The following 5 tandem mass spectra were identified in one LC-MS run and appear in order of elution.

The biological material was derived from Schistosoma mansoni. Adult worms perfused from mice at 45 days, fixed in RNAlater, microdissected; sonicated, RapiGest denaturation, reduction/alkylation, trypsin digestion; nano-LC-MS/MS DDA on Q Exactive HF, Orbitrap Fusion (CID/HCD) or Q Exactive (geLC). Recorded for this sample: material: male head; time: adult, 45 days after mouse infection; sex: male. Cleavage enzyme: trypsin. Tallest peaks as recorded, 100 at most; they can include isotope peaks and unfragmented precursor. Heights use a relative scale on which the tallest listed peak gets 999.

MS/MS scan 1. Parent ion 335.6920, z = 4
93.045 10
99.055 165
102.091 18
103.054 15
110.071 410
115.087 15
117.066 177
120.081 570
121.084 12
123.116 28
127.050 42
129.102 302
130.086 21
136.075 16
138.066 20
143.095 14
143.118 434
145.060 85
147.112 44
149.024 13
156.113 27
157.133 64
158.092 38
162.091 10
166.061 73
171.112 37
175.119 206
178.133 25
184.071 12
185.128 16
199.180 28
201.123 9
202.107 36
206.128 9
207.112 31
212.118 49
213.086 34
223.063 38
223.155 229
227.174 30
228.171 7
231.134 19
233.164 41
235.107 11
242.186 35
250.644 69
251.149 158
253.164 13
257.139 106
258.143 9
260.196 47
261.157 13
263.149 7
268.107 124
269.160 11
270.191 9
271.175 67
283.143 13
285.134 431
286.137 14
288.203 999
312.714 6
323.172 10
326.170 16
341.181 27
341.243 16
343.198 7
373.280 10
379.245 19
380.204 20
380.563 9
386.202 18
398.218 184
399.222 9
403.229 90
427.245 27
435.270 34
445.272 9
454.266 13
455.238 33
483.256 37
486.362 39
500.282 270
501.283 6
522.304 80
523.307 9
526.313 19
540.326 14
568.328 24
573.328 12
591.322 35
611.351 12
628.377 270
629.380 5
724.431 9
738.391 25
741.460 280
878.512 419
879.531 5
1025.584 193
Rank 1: GSGLFHIKPDLR
Certainty: 0.99
Other possibilities: none in contention
Interpreted peaks:
- immonium H, 110.071
- a(2), 117.066
- immonium F, 120.081
- immonium F isotope, 121.084
- b(2)-H2O, 127.050
- internal GL-CO, 143.118
- b(2), 145.060
- y(1)-NH3, 158.092
- internal GL, 171.112
- y(1), 175.119
- b(3)-H2O, 184.071
- internal PD, 213.086
- internal HI-CO, 223.155
- internal LF-CO, 233.164
- internal IK, 242.186
- y(4) 2+, 250.644
- internal HI, 251.149
- internal FH-CO, 257.139
- internal SGL, 258.143
- internal LF, 261.157
- y(2)-H2O, 270.191
- y(2)-NH3, 271.175
- internal FH, 285.134
- internal FH isotope, 286.137
- y(2), 288.203
- internal PDL, 326.170
- internal KPD, 341.181
- internal HIK, 379.245
- y(3)-NH3, 386.202
- internal LFH, 398.218
- internal LFH isotope, 399.222
- y(3), 403.229
- internal IKPD, 454.266
- internal GLFH, 455.238
- y(4)-NH3, 483.256
- y(4), 500.282
- y(4) isotope, 501.283
- internal FHIK, 526.313
- y(5)-NH3, 611.351
- y(5), 628.377
- y(5) isotope, 629.380
- y(6)-NH3, 724.431
- y(6), 741.460
- y(7), 878.512
- y(8), 1025.584

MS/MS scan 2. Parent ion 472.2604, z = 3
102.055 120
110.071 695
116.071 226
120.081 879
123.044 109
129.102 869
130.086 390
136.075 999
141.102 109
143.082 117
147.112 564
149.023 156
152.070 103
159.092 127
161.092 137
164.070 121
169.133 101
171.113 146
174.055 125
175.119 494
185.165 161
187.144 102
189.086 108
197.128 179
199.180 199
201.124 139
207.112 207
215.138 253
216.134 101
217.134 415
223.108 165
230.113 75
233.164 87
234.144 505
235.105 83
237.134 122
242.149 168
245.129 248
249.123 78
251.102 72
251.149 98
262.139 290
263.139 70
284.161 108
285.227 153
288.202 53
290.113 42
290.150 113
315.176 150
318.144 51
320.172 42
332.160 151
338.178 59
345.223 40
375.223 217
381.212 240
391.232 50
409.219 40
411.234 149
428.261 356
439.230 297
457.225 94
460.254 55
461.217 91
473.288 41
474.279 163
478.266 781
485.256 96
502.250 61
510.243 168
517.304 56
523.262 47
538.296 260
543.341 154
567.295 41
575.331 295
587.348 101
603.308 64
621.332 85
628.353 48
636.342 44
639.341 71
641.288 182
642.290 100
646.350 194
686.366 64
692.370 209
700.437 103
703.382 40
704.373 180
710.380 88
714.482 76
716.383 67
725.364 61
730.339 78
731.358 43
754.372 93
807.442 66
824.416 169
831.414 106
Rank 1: STIHVTANIPFSK
Certainty: 0.99
Other possibilities: none in contention
Interpreted peaks:
- immonium H, 110.071
- immonium F, 120.081
- y(1)-H2O, 129.102
- y(1)-NH3, 130.086
- y(1), 147.112
- a(2), 161.092
- b(2), 189.086
- y(2)-H2O, 216.134
- y(2), 234.144
- b(3)-H2O, 284.161
- b(6) 2+, 320.172
- internal PFS, 332.160
- internal HVT, 338.178
- y(3), 381.212
- internal HVTA, 409.219
- a(4), 411.234
- b(4), 439.230
- y(4)-H2O, 460.254
- y(4), 478.266
- b(5), 538.296
- b(6)-H2O, 621.332
- b(6), 639.341
- b(7)-H2O, 692.370
- b(7), 710.380
- b(8), 824.416

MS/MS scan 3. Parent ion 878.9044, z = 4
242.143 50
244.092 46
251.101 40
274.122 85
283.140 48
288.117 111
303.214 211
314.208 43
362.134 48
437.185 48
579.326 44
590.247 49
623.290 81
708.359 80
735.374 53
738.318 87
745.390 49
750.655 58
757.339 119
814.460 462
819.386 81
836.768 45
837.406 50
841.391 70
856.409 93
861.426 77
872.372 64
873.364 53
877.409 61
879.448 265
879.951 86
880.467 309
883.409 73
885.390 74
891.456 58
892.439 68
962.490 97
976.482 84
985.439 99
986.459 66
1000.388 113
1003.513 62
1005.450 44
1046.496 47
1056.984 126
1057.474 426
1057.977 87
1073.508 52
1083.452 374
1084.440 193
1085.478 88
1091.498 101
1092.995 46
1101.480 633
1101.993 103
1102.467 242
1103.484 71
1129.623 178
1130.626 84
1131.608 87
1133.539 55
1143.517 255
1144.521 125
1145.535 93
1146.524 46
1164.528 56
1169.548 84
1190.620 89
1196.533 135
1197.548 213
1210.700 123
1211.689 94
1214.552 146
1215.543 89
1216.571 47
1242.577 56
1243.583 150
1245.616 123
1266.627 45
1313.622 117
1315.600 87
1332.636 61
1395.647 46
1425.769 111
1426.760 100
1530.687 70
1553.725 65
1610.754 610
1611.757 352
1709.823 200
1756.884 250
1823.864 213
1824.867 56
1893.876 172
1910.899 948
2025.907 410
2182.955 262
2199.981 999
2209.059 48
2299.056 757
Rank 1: ANNSVHDFDTIVSSDSNVGGTESWREEFEKR
Certainty: 0.99
Other possibilities: none in contention
Interpreted peaks:
- internal GTE, 288.117
- y(2), 303.214
- y(4), 579.326
- b(6), 623.290
- y(5), 708.359
- b(7), 738.318
- y(6)-H2O, 819.386
- y(6), 837.406
- b(8), 885.390
- y(7)-NH3, 976.482
- y(18) 2+, 1056.984
- b(10)-H2O, 1083.452
- b(10)-NH3, 1084.440
- y(19)-H2O 2+, 1091.498
- b(10), 1101.480
- b(11)-H2O, 1196.533
- y(21)-H2O 2+, 1197.548
- b(11), 1214.552
- y(9), 1266.627
- b(12), 1313.622
- y(10), 1395.647
- y(12), 1553.725
- y(13), 1610.754
- y(13) isotope, 1611.757
- y(14), 1709.823
- y(15), 1823.864
- y(15) isotope, 1824.867
- y(16)-NH3, 1893.876
- y(16), 1910.899
- y(17), 2025.907
- y(19)-NH3, 2182.955
- y(19), 2199.981
- y(20), 2299.056
Another precursor seems to contribute: LISEAVSALDSSYDSAK, 2+, precursor 878.44. Ions: b(3) 314.208, y(7) 757.339, y(11) 1143.517, y(12) 1242.577

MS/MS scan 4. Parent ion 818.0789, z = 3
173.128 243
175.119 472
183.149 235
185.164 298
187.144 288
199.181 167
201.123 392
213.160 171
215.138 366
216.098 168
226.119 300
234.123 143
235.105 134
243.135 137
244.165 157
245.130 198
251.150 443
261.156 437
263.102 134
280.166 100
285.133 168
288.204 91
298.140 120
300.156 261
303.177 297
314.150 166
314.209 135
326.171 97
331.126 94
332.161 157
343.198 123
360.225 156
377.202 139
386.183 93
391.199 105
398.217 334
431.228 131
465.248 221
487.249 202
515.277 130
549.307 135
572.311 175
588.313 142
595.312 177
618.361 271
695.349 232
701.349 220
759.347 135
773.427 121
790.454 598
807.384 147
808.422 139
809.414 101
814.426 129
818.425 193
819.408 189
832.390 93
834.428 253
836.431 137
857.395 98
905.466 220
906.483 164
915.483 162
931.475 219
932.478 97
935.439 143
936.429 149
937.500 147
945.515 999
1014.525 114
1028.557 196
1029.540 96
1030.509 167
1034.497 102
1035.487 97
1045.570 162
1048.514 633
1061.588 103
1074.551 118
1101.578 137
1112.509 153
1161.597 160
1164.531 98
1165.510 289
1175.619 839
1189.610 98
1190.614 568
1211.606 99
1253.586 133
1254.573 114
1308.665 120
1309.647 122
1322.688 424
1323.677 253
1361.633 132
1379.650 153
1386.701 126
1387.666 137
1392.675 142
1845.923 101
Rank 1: KFDESTVQNDITHFPFSVVNK
Certainty: 0.99
Other possibilities: none in contention
Interpreted peaks:
- y(2), 261.156
- y(3)-NH3, 343.198
- y(3), 360.225
- b(3), 391.199
- y(10) 2+, 588.313
- y(7)-NH3, 773.427
- y(7), 790.454
- b(7), 807.384
- y(14)-H2O 2+, 814.426
- b(8), 935.439
- y(8), 937.500
- y(9), 1074.551
- b(10), 1164.531
- y(10), 1175.619
- b(12)-NH3, 1361.633
- y(12)-NH3, 1386.701
- y(16), 1845.923

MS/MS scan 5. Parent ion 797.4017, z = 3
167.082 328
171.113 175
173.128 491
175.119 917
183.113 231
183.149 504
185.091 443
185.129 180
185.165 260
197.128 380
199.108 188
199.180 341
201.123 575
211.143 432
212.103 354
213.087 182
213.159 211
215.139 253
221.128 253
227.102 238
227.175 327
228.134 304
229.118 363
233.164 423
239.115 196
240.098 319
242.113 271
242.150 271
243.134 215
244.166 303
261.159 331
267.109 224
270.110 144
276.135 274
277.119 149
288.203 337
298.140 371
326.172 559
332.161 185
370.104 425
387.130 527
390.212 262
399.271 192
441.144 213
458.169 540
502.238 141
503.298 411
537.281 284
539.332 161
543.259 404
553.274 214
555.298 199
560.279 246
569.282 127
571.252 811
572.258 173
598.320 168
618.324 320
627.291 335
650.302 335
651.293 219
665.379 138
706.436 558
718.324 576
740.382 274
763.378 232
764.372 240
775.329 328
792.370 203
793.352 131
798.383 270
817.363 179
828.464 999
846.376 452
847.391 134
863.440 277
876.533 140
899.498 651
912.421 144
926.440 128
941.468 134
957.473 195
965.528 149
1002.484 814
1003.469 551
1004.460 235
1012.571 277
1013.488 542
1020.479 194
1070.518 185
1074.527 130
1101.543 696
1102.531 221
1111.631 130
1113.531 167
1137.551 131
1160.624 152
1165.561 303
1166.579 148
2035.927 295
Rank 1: KVPASEQFDYLVSYLSDEATK
Certainty: 0.90
Other possibilities: none in contention
Interpreted peaks:
- b(2)-NH3, 211.143
- b(5) 2+, 242.150
- y(6), 650.302
- b(7), 740.382
- y(7), 763.378
- y(8), 926.440
- b(9), 1002.484
- y(9), 1013.488
- b(20)-H2O 2+, 1113.531
- a(10), 1137.551
- b(10), 1165.561
Another precursor seems to contribute: QQLSQHSPNVLFLAPIDLGWK, 3+, precursor 797.76. Ions: y(3) 390.212, y(4) 503.298, y(5) 618.324, y(7) 828.464, y(8) 899.498, b(9) 1020.479